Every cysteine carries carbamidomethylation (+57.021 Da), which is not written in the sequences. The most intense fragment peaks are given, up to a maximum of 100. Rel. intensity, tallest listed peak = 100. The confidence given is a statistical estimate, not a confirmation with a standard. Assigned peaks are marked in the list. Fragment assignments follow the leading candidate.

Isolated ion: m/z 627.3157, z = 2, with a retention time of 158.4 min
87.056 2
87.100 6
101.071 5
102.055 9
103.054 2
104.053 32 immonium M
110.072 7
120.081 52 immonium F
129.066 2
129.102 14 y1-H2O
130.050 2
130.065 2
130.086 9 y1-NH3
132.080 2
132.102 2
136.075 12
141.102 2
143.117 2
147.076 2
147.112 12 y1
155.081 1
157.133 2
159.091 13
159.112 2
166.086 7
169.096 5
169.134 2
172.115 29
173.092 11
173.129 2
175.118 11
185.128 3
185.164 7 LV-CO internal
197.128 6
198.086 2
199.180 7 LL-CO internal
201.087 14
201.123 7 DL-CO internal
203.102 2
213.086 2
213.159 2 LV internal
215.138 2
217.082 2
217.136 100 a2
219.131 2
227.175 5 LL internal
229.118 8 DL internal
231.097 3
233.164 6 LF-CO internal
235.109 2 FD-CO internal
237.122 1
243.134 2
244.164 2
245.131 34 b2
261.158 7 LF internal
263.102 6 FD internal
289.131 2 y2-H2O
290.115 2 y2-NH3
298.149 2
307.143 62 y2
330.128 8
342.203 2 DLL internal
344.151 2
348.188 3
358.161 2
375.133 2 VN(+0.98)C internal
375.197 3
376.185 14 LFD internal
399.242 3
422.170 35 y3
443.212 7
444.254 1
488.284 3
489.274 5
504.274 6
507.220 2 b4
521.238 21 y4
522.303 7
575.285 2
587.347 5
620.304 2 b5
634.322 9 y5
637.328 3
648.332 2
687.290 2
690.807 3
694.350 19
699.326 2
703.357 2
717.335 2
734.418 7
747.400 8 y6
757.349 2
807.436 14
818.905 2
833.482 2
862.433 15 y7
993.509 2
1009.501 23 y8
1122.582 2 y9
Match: MLFDLLVN(+0.98)CK
Reliability: 99%
Modified residues: deamidation on N8
Chemical formula: C56H92N12O16S2
Monoisotopic mass: 1252.6196 Da
Precursor mass error: -2.2 ppm
Bonds covered: 9 of 9
Organism: Homo sapiens
Residues the ladder does not order: none
Probable second peptide in the scan: AEEIWQQSVIGDYLAR (3+), giving y1 at 175.118, b2 at 201.087, b3 at 330.128, b4 at 443.212, y4 at 522.303, y5 at 637.328, y6 at 694.350, b6 at 757.349, y7 at 807.436

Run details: In terms of species, the sample is from Homo sapiens. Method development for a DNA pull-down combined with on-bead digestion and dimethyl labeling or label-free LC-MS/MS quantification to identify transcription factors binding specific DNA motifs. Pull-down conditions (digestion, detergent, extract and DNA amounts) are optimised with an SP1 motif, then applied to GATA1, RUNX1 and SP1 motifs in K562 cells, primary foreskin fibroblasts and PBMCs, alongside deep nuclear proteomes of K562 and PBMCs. Sample conditions: strain: K562; treatment: none (nuclear proteome); extract: nuclear extract, FASP digest; method: label-free, SAX fractionation; fraction: SAX pH 3. The proteins were cleaved with trypsin. Which fragmentation method? HCD.